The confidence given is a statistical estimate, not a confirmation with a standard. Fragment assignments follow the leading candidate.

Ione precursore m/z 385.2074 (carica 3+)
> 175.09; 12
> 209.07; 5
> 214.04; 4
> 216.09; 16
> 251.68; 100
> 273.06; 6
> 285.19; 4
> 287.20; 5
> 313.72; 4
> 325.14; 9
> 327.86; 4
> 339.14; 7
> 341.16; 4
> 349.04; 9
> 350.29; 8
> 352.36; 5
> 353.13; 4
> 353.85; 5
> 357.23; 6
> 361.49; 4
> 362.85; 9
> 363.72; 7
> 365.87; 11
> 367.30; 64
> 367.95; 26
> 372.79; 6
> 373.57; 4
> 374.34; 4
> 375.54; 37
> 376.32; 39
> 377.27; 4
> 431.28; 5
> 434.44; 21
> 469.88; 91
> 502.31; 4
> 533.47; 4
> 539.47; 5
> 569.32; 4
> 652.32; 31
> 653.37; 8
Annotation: y1 = 175.09; b2 = 216.09; y5(2+) = 251.68; y2-18 = 285.19; b3 = 287.20; y7(2+) = 365.87; y4 = 431.28; y8(2+) = 434.44; y9(2+) = 469.88; y5 = 502.31; b6 = 652.32; b6+i = 653.37
Sequence: SQAHLDAGAKR
Confidence: 99%
Formula: C47H80N18O16
Monoisotopic mass: 1152.6000 Da
Precursor mass error: +0.3 ppm
Matched intensity: 51%
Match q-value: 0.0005
Precursor neutral mass: 1152.600 Da
Stretches of unproven order: S1-Q2, L5-D6, G8-K10

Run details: Enzyme: trypsin. Fragmentation was carried out by CID, with LTQ Orbitrap Velos as the instrument. Fragment m/z values are accurate only to about 0.5.